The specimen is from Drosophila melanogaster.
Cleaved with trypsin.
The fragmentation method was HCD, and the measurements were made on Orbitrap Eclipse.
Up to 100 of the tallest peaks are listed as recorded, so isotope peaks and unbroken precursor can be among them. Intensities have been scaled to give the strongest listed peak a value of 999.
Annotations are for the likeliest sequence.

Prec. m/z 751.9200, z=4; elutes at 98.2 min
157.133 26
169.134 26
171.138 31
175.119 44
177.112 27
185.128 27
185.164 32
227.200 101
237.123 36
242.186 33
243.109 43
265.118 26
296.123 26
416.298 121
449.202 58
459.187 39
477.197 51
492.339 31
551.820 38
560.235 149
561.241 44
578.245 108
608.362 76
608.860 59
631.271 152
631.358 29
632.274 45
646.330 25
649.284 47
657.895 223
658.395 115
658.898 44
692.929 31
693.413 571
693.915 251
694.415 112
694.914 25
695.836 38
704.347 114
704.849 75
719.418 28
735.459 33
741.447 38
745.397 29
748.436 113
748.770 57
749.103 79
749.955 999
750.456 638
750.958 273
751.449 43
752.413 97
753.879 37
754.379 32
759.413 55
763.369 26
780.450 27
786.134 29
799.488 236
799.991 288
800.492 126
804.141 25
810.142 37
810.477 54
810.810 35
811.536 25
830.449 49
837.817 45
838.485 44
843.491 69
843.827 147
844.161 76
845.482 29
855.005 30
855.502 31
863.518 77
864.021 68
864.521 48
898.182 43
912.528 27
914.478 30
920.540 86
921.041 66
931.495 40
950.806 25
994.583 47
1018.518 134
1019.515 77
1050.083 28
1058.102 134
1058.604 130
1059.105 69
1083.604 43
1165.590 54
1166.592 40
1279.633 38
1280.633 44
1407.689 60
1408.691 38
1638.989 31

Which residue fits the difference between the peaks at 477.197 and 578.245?
The spacing of 101.048 matches threonine (T), whose residue mass is 101.048.

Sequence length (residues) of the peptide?
Length: 27 residues.

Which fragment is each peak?
175.119 (y1 +R), 416.298 (y3 +KI), 845.482 (y7), 551.820 (y9 2+ +TR), 608.362 (y10 2+ +L), 657.895 (y11 2+ +V), 693.413 (y12 2+ +A), 749.955 (y13 2+ +L), 799.488 (y14 2+ +V), 863.518 (y15 2+ +Q), 920.540 (y16 2+ +N), 1058.102 (y19 2+ +GAF), 748.436 (y20 3+ +K), 786.134 (y21 3+ +L), 843.491 (y23 3+ +TA), 477.197 (b4), 578.245 (b5 +T), 649.284 (b6 +A), 1018.518 (b10), 1165.590 (b11 +F), 1279.633 (b12 +N), 1407.689 (b13 +Q), 704.347 (b13 2+), 753.879 (b14 2+ +V), 741.447 (y13-NH3 2+), 855.005 (y15-NH3 2+), 296.123 (b3-H2O), 459.187 (b4-H2O), 560.235 (b5-H2O), 631.271 (b6-H2O), 695.836 (b13-NH3 2+), 449.202 (a4), 157.133 (internal AL-CO), 185.128 (internal AL), 237.123 (internal TY-CO), 242.186 (internal LK), 243.109 (internal NQ), 265.118 (internal TY), 561.241 (b5-H2O isotope), 608.860 (y10 2+ isotope), 632.274 (b6-H2O isotope), 658.395 (y11 2+ isotope), 658.898 (y11 2+ 2nd isotope), 693.915 (y12 2+ isotope), 694.415 (y12 2+ 2nd isotope), 694.914 (y12 2+ 3rd isotope), 704.849 (b13 2+ isotope), 748.770 (y20 3+ isotope), 749.103 (y20 3+ 2nd isotope), 750.456 (y13 2+ isotope), 750.958 (y13 2+ 2nd isotope), 754.379 (b14 2+ isotope), 799.991 (y14 2+ isotope), 800.492 (y14 2+ 2nd isotope), 843.827 (y23 3+ isotope), 844.161 (y23 3+ 2nd isotope), 855.502 (y15-NH3 2+ isotope), 864.021 (y15 2+ isotope), 864.521 (y15 2+ 2nd isotope), 921.041 (y16 2+ isotope), 1019.515 (b10 isotope), 1058.604 (y19 2+ isotope), 1059.105 (y19 2+ 2nd isotope), 1166.592 (b11 isotope), 1280.633 (b12 isotope), 1408.691 (b13 isotope)

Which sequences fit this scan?
1) [Gln->pyro-Glu]-QTTYTALKGAFNQVLAVLTRVSQDKIR: confident

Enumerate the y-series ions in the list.
y1, y3, y7, y9, y10, y11, y12, y13, y14, y15, y16, y19, y20, y21 and y23.

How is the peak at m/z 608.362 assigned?
The m/z 608.362 peak is y10 2+, meaning the last 10 residues (LTRVSQDKIR), charge 2+.

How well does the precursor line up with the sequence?
Theoretical m/z = 751.9199, thus error = +0.1 ppm.